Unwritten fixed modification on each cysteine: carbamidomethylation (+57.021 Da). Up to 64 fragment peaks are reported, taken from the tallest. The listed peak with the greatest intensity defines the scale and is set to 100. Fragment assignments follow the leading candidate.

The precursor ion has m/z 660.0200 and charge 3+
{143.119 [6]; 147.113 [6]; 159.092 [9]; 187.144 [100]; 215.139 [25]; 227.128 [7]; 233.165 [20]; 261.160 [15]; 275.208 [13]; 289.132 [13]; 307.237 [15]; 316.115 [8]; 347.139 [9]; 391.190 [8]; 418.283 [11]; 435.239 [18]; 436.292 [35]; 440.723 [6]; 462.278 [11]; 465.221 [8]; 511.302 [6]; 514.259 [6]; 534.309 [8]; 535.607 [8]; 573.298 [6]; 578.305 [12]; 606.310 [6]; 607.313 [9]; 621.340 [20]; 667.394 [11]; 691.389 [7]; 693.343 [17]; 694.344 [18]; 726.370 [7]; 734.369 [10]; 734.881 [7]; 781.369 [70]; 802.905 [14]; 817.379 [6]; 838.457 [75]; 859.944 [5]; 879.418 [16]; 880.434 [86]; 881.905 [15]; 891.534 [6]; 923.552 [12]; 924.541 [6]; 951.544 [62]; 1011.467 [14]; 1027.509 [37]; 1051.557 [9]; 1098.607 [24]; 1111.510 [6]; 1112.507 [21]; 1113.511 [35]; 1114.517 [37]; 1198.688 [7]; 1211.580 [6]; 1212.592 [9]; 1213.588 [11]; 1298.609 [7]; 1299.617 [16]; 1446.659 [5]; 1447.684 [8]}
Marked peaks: y(7) (880.43), b(8) (838.46), y(6) (781.37), b(9) (951.54), y(8) (1027.51), b(10) (1098.61), y(5) (621.34), a(2) (233.17), y(3) (435.24), b(2) (261.16), y(14) 2+ (802.91), y(2) (275.21), internal-CK (289.13), a(9) (923.55), b(6) (667.39), y(13) 2+ (734.37), internal-VCS (347.14), y(6) 2+ (391.19), y(14) 3+ (535.61), y(4) (534.31), y(7) 2+ (440.72), y(1) (147.11), y(8) 2+ (514.26), b(4) (511.30), y(15) 3+ (573.30)
Assignment: FLLHGVGNIFVCSVCKK
Confidence: secure
Molecular formula: C90H144N24O22S2
Share of listed intensity explained: 50%
From protein: PR domain zinc finger protein 2 (PRDM2, Q13029)
Taxon: Homo sapiens
Neutral mass: 1977.038 Da
Order not fixed by the main ion series: F1-L2, G5-V6, G7-N8

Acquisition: The analysed material came from Homo sapiens. The sample: strain: U2OS; treatment: untreated; time: 0 h; extract: His10-SUMO-2 conjugate purification (denaturing). Enzyme: trypsin. Ions fragmented via HCD.